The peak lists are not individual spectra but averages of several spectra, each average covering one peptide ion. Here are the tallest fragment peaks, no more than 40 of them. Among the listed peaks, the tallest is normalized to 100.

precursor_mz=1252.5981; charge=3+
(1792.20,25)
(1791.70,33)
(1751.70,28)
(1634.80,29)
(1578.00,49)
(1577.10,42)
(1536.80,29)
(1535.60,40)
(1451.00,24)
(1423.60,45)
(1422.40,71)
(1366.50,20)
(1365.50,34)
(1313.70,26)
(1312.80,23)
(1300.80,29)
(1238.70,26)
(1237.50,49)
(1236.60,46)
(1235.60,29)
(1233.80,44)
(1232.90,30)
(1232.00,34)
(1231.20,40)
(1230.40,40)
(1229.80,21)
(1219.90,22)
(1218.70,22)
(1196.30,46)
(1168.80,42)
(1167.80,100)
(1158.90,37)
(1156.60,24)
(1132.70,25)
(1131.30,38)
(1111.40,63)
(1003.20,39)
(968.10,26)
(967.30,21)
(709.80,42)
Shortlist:
1) VVFEKPFGHDHLSAQQLASELGSFFQEEEMYR - high, 90%
PTMs: none | Monoisotopic mass: 3754.7726 Da | Order not fixed by the main ion series: V2-K5, P6-D10, H11-A18, S19-E20, S23-F24, F25-Q26, E27-Y31
Labelled peaks: [(1131.30, "y8"), (1365.50, "y10"), (1422.40, "y11"), (1535.60, "y12"), (1751.70, "y14"), (1300.80, "y22(2+)"), (1577.10, "y27(2+)"), (1219.90, "y31(3+)"), (1156.60, "b10"), (1003.20, "b18(2+)"), (1111.40, "b20(2+)"), (1167.80, "b21(2+)"), (1196.30, "b22(2+)"), (1451.00, "b26(2+)"), (1791.70, "b31(2+)"), (967.30, "b17(2+) or y7-17"), (1366.50, "y10+i"), (1423.60, "y11+i")]

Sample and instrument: Source organism: Rattus norvegicus. For these spectra the fragmentation method was CID. Expect fragment mass errors of up to 0.5 m/z.